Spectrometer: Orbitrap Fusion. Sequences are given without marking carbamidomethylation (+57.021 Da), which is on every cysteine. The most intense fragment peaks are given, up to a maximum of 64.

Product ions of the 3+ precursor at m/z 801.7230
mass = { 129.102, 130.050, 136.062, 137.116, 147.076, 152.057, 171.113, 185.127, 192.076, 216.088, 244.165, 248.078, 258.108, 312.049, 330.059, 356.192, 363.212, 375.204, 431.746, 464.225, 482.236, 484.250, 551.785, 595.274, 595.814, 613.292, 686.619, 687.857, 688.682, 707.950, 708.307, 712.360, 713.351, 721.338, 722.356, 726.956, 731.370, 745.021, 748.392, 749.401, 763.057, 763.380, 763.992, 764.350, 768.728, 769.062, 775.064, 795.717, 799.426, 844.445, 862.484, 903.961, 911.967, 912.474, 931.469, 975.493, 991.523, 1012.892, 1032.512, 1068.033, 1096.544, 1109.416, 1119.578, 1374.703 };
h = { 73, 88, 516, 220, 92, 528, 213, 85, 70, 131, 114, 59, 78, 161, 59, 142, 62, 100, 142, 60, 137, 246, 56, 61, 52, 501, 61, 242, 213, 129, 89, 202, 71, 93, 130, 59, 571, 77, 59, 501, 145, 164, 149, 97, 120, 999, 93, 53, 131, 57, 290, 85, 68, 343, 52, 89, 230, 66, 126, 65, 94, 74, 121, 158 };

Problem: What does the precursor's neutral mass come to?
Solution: The expression (m/z − 1.00728) × 3 evaluates to 2402.147 Da.

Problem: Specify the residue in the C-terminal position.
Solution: Arginine [R].

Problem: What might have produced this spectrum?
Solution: LGAGGGS[+79.9663]PEK[+8.0142]SPSAQELK[+8.0142]EQGNR[+10.0083]
Conf.: almost certain, 99%

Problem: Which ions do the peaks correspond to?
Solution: 171.11 is b2, 185.13 is y1, 258.11 is QE internal, 356.19 is b5, 363.21 is PEK[+8.0142] internal, 375.20 is y6^2, 431.75 is y7^2, 482.24 is b7-98, 484.25 is y4, 551.79 is y9-17^2, 595.27 is y5-18, 595.81 is y10^2, 613.29 is y5, 687.86 is y12^2, 721.34 is y20^3, 722.36 is b16-98^2, 731.37 is y13^2, 745.02 is y21^3, 749.40 is y6, 769.06 is precursor-98^3, 795.72 is precursor-18^3, 799.43 is y14^2, 844.45 is b10-98, 862.48 is y7, 903.96 is y16-17^2, 912.47 is y16^2, 931.47 is b11-98, 975.49 is b20-98^2, 991.52 is y8, 1032.51 is y20-98^2, 1068.03 is y21-98^2, 1096.54 is y22-98^2, 1119.58 is y9, 1374.70 is y12